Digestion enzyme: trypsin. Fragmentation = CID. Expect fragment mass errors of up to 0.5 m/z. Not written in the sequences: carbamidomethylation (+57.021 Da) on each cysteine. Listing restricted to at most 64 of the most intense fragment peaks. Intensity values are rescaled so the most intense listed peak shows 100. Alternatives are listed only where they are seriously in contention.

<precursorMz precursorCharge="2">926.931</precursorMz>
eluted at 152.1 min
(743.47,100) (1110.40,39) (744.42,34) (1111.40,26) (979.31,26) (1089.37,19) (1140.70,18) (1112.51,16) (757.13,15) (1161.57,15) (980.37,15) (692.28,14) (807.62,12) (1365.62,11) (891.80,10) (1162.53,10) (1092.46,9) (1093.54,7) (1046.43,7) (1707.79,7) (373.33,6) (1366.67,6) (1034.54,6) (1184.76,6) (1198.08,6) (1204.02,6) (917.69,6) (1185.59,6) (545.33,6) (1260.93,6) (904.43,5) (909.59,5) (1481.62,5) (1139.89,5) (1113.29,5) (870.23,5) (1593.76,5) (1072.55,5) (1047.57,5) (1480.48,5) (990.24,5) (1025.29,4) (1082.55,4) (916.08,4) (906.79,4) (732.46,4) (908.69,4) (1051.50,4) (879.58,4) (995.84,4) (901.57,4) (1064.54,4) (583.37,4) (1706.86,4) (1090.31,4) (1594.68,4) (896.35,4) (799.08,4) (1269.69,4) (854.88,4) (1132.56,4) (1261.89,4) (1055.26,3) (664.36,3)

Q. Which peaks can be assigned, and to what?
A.
373.33: y_3
743.47: y_6
1046.43: y_9
1161.57: y_10
1365.62: y_12
757.13: y_13 2+
807.62: y_14 2+
545.33: b_5
692.28: b_6
979.31: b_9
1110.40: b_10
1480.48: b_13
1593.76: b_14
1706.86: b_15
904.43: b_8-H2O
1092.46: b_10-H2O
664.36: a_6
744.42: y_6 iso1
980.37: b_9 iso1
1047.57: y_9 iso1
1093.54: b_10-H2O iso1
1111.40: b_10 iso1
1162.53: y_10 iso1
1366.67: y_12 iso1
1481.62: b_13 iso1
1594.68: b_14 iso1

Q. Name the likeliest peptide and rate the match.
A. (-17.03)-QQTFGFDDGMPCILLK
Probability correct: 99%

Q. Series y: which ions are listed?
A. y3, y6, y9, y10, y12, y13 and y14.

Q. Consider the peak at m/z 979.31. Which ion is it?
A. You are looking at b_9 at m/z 979.31, which corresponds to the first 9 residues (QQTFGFDDG), charge 1+.